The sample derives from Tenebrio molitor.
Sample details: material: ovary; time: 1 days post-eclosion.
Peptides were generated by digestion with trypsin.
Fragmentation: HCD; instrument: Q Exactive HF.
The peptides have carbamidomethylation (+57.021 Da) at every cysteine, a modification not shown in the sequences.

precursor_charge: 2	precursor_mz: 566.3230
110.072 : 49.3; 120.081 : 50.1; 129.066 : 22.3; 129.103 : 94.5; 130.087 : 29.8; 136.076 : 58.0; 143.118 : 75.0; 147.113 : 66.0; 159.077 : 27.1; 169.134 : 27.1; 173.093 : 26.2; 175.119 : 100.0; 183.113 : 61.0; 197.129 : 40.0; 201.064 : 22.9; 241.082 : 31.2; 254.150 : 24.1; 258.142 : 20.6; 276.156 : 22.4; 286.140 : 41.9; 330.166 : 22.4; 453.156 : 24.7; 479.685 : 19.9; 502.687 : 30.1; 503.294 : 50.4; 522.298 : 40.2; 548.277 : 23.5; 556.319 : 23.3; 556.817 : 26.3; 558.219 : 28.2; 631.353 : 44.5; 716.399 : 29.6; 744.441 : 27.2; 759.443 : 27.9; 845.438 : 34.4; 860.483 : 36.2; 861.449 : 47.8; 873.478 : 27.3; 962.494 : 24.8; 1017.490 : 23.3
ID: ATVTSVNVVNK, 90%
Precursor mass error: +1.7 ppm
Bonds covered: 4 of 10
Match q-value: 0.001
From protein: Tudor domain-containing protein (GEV33_011776, A0A8J6HB27)
Protein's organism: Tenebrio molitor
Measured neutral mass: 1130.631 Da
Fragment matches:
| m/z | ion |
|---|---|
| 129.10 | y(1)-H2O |
| 130.09 | y(1)-NH3 |
| 147.11 | y(1) |
| 173.09 | b(2) |
| 254.15 | b(3)-H2O |
| 522.30 | y(10)-NH3++ |
| 556.32 | y(5)-NH3 |
| 759.44 | y(7) |
| 860.48 | y(8) |